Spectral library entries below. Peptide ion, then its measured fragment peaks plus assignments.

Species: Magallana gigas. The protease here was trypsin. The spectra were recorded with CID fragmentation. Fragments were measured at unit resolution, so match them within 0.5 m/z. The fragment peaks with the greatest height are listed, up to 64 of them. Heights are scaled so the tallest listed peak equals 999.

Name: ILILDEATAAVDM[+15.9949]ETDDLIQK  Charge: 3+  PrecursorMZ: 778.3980
m/z 275.22 (I=107) <y2>
m/z 388.34 (I=126) <y3>
m/z 501.34 (I=98) <y4>
m/z 555.03 (I=105)
m/z 603.31 (I=163)
m/z 612.38 (I=217) <y10++>
m/z 661.95 (I=140) <y11++>
m/z 688.54 (I=108)
m/z 697.53 (I=179) <y12++ or b6>
m/z 733.39 (I=153)
m/z 742.64 (I=96)
m/z 749.38 (I=95)
m/z 750.35 (I=107) <b7-H2O>
m/z 751.42 (I=95)
m/z 757.43 (I=168)
m/z 759.60 (I=118)
m/z 760.47 (I=212)
m/z 761.28 (I=181)
m/z 766.47 (I=390)
m/z 768.93 (I=95)
m/z 831.43 (I=185)
m/z 832.43 (I=211) <y7>
m/z 836.37 (I=105)
m/z 837.37 (I=117)
m/z 850.89 (I=135)
m/z 859.76 (I=109) <b16++>
m/z 863.59 (I=106)
m/z 869.50 (I=256) <b8>
m/z 881.90 (I=145)
m/z 893.51 (I=101)
m/z 907.37 (I=129)
m/z 917.08 (I=241) <b17++>
m/z 919.33 (I=93)
m/z 920.34 (I=104)
m/z 921.25 (I=192)
m/z 925.76 (I=186)
m/z 932.06 (I=130)
m/z 939.99 (I=109)
m/z 940.69 (I=202) <b9 or y17++>
m/z 941.48 (I=132)
m/z 947.66 (I=180)
m/z 949.33 (I=94)
m/z 950.04 (I=89)
m/z 950.96 (I=483)
m/z 961.60 (I=167) <y8>
m/z 973.53 (I=681) <b18++>
m/z 988.67 (I=266)
m/z 997.10 (I=95)
m/z 997.77 (I=156) <y18++>
m/z 1002.84 (I=117)
m/z 1011.45 (I=315) <b10>
m/z 1020.98 (I=121)
m/z 1029.86 (I=999) <b19++>
m/z 1030.56 (I=556)
m/z 1045.19 (I=308) <y19-H2O++>
m/z 1053.98 (I=455) <y19++>
m/z 1054.74 (I=114)
m/z 1077.25 (I=179)
m/z 1084.82 (I=151)
m/z 1094.02 (I=601) <b20++>
m/z 1110.50 (I=580) <y20++ or b11>
m/z 1175.98 (I=93)
m/z 1223.58 (I=105) <y10>
m/z 1247.38 (I=110)
Confidence: very high

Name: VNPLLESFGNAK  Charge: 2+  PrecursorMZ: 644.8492
m/z 214.17 (I=33) <b2>
m/z 332.25 (I=40) <y3>
m/z 389.31 (I=76) <y4>
m/z 424.25 (I=34) <b4>
m/z 520.38 (I=59) <b5-NH3>
m/z 521.34 (I=40)
m/z 526.10 (I=25)
m/z 529.40 (I=57)
m/z 530.40 (I=34)
m/z 536.57 (I=44)
m/z 537.49 (I=78) <b5>
m/z 538.63 (I=999) <y10++>
m/z 539.38 (I=51)
m/z 561.52 (I=69)
m/z 562.95 (I=25)
m/z 574.86 (I=25)
m/z 579.48 (I=27)
m/z 583.41 (I=27)
m/z 588.84 (I=65)
m/z 595.07 (I=50)
m/z 596.05 (I=33)
m/z 601.39 (I=45)
m/z 603.39 (I=23)
m/z 606.48 (I=34)
m/z 609.36 (I=42)
m/z 614.43 (I=27)
m/z 617.73 (I=35)
m/z 619.61 (I=26)
m/z 622.81 (I=29)
m/z 623.58 (I=150) <y6>
m/z 624.67 (I=84)
m/z 626.87 (I=93)
m/z 627.58 (I=274)
m/z 628.51 (I=38)
m/z 629.61 (I=24)
m/z 630.97 (I=87)
m/z 631.80 (I=30)
m/z 632.62 (I=34)
m/z 633.41 (I=68)
m/z 634.28 (I=26)
m/z 635.03 (I=63)
m/z 635.82 (I=75)
m/z 636.45 (I=198)
m/z 637.88 (I=32)
m/z 659.78 (I=24)
m/z 666.40 (I=83) <b6>
m/z 667.46 (I=24) <b6 isotope>
m/z 669.53 (I=37)
m/z 694.49 (I=25)
m/z 735.36 (I=42)
m/z 742.12 (I=62)
m/z 748.87 (I=33)
m/z 752.42 (I=174) <y7>
m/z 753.53 (I=109)
m/z 772.15 (I=26)
m/z 865.51 (I=114) <y8>
m/z 866.56 (I=37) <y8 isotope>
m/z 883.43 (I=26) <b8-NH3>
m/z 900.30 (I=30)
m/z 957.52 (I=49) <b9>
m/z 958.62 (I=34) <b9 isotope>
m/z 1074.95 (I=24)
m/z 1075.57 (I=295) <y10>
m/z 1076.61 (I=205) <y10 isotope>
Confidence: very high